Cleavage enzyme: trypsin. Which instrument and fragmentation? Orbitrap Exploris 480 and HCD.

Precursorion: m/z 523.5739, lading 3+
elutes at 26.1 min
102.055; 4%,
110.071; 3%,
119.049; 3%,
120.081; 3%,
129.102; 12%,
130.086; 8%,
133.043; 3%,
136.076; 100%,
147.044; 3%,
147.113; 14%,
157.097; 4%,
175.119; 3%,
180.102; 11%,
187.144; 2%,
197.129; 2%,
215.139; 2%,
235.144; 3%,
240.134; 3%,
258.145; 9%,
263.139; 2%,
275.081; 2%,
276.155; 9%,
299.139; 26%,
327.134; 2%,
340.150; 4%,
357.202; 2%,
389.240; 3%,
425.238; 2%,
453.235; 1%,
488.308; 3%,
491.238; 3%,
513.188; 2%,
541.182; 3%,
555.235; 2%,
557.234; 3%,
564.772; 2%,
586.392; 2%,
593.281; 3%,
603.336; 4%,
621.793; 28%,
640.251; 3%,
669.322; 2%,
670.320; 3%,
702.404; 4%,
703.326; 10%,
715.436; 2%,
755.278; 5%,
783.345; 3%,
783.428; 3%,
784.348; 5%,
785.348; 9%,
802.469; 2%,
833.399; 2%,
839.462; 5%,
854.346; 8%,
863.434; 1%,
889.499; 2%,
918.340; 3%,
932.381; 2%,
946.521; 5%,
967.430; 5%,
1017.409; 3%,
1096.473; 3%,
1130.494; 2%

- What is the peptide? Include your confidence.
  YYGGC(cam)EHVDVIEK (prob. 99%)

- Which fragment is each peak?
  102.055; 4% Imm-E,
110.071; 3% Imm-H,
119.049; 3% none,
120.081; 3% none,
129.102; 12% y1-H2O,
130.086; 8% y1-NH3,
133.043; 3% Imm-C(cam),
136.076; 100% Imm-Y,
147.044; 3% none,
147.113; 14% y1,
157.097; 4% none,
175.119; 3% none,
180.102; 11% none,
187.144; 2% none,
197.129; 2% none,
215.139; 2% none,
235.144; 3% none,
240.134; 3% none,
258.145; 9% y2-H2O,
263.139; 2% none,
275.081; 2% internal GGC(cam),
276.155; 9% y2,
299.139; 26% a2,
327.134; 2% b2,
340.150; 4% none,
357.202; 2% none,
389.240; 3% y3,
425.238; 2% none,
453.235; 1% none,
488.308; 3% y4,
491.238; 3% none,
513.188; 2% none,
541.182; 3% none,
555.235; 2% none,
557.234; 3% none,
564.772; 2% y9++,
586.392; 2% none,
593.281; 3% y10++,
603.336; 4% y5,
621.793; 28% y11++,
640.251; 3% none,
669.322; 2% none,
670.320; 3% none,
702.404; 4% y6,
703.326; 10% y12++,
715.436; 2% none,
755.278; 5% none,
783.345; 3% none,
783.428; 3% none,
784.348; 5% none,
785.348; 9% none,
802.469; 2% none,
833.399; 2% none,
839.462; 5% y7,
854.346; 8% none,
863.434; 1% none,
889.499; 2% none,
918.340; 3% none,
932.381; 2% none,
946.521; 5% none,
967.430; 5% none,
1017.409; 3% none,
1096.473; 3% none,
1130.494; 2% none

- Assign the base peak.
  The peak at m/z 136.076 belongs to Imm-Y, i.e. the immonium ion of tyrosine.